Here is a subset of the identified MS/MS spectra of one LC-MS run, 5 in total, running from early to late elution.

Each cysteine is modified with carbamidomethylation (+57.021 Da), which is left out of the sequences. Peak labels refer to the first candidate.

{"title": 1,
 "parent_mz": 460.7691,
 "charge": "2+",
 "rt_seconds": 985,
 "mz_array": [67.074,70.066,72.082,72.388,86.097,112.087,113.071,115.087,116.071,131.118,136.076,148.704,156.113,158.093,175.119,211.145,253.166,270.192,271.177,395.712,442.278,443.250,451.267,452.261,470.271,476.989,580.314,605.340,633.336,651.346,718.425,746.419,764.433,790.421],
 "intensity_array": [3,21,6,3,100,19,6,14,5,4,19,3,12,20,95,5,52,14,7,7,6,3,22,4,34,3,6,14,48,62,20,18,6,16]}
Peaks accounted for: y1 175.119 | y3 451.267 | y4 580.314 | y5 651.346 | b2 270.192 | b4 470.271 | b5 633.336 | b6 746.419 | y1-NH3 158.093 | y2-NH3 271.177 | y6-NH3 790.421 | y6-NH3²⁺ 395.712 | b2-NH3 253.166 | a4 442.278 | a5 605.340 | a6 718.425 | prec-NH3²⁺ 452.261 | imm. L/I 86.097 | imm. R-NH3 112.087 | imm. Y 136.076
Top hit: LRAEYLR
Conf.: very high

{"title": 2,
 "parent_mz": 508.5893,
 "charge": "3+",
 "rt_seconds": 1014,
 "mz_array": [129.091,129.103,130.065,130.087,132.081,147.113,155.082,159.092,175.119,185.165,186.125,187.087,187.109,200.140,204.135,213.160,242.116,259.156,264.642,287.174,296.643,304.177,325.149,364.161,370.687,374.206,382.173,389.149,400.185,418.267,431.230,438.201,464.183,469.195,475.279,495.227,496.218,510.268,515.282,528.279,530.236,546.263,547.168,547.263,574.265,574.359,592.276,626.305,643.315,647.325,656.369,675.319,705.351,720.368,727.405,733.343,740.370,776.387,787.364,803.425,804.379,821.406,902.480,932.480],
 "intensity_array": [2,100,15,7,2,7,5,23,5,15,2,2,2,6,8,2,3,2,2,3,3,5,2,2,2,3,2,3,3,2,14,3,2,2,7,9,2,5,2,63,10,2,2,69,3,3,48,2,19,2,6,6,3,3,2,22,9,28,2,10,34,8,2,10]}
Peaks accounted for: y1 147.113 | y2 204.135 | y4 438.201 | y5 495.227 | y6 592.276 | y6²⁺ 296.643 | y7 720.368 | b2 304.177 | b4 547.263 | b5 733.343 | b6 804.379 | b7 932.480 | y1-H2O 129.103 | y1-NH3 130.087 | y2-H2O 186.125 | y2-NH3 187.109 | y3-CH4SO 287.174 | y4-CH4SO 374.206 | y6-CH4SO 528.279 | y6-H2O 574.265 | y6-CH4SO²⁺ 264.642 | y7-CH4SO 656.369 | y12-H2O²⁺ 675.319 | b4-NH3 530.236 | a5 705.351 | a6 776.387 | internal PG 155.082 | internal AK 200.140 | internal PGS 242.116 | internal PGSM[+15.9949] 389.149 | imm. W 159.092
Top hit: RFQDWAKPGSM[+15.9949]GK
Conf.: very high

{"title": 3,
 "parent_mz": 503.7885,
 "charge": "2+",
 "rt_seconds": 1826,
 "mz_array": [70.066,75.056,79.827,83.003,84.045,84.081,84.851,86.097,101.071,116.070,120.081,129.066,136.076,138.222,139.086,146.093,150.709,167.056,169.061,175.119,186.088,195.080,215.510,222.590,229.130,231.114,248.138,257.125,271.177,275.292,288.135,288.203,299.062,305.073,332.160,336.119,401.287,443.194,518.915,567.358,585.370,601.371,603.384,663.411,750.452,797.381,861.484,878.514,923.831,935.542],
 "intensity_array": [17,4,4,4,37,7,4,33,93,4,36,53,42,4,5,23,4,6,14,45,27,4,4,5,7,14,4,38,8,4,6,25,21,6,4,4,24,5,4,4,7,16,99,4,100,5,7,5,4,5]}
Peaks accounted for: y1 175.119 | y2 288.203 | y3 401.287 | y5 603.384 | y6 750.452 | y7 878.514 | y8 935.542 | b2 129.066 | b3 257.125 | y2-NH3 271.177 | y5-H2O 585.370 | y7-NH3 861.484 | a2 101.071 | a3 229.130 | internal GQ 186.088 | imm. Q-NH3 84.045 | imm. L/I 86.097 | imm. F 120.081
Top hit: AGQFTTLIR
Conf.: very high

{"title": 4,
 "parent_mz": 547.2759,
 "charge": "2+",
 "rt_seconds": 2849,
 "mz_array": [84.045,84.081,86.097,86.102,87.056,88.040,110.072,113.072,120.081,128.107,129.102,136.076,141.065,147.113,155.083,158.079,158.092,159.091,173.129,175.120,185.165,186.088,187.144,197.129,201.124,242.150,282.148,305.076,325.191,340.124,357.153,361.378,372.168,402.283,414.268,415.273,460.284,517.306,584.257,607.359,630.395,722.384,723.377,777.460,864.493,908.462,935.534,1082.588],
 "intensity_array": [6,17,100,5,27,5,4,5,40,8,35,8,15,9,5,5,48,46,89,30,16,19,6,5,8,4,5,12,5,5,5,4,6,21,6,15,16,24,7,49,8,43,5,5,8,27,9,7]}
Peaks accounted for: y1 175.120 | y5 607.359 | y6 722.384 | y7 908.462 | b2 186.088 | b3 372.168 | a1 87.056 | a2 158.092 | imm. D 88.040 | imm. F 120.081 | imm. W 159.091
Top hit: NAWDFVVSR
Conf.: high

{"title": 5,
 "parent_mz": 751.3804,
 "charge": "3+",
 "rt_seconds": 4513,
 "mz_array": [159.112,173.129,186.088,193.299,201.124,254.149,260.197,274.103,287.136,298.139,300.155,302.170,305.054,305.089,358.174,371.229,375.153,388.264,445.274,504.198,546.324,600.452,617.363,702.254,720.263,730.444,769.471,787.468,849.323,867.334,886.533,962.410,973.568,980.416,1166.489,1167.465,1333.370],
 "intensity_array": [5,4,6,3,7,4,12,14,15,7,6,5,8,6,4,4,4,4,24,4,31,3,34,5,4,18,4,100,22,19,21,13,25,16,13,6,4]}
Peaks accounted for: y2 260.197 | y4 445.274 | y5 546.324 | y6 617.363 | y7 730.444 | y8 787.468 | y9 886.533 | y10 973.568 | b3 274.103 | b4 375.153 | b5 504.198 | b7 720.263 | b8 867.334 | b9 980.416 | b11 1166.489 | y3-NH3 371.229 | b7-H2O 702.254 | b8-H2O 849.323 | b9-H2O 962.410 | internal LS-CO 173.129 | internal GQ 186.088 | internal LS 201.124 | internal TGQ 287.136 | internal IAD 300.155 | internal ATGQ 358.174
Top hit: SGETEESFIADLSVGLATGQIK
Conf.: very high

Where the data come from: Digestion of the proteins employed trypsin. The instrument in this experiment was Q Exactive HF; ions were fragmented by HCD.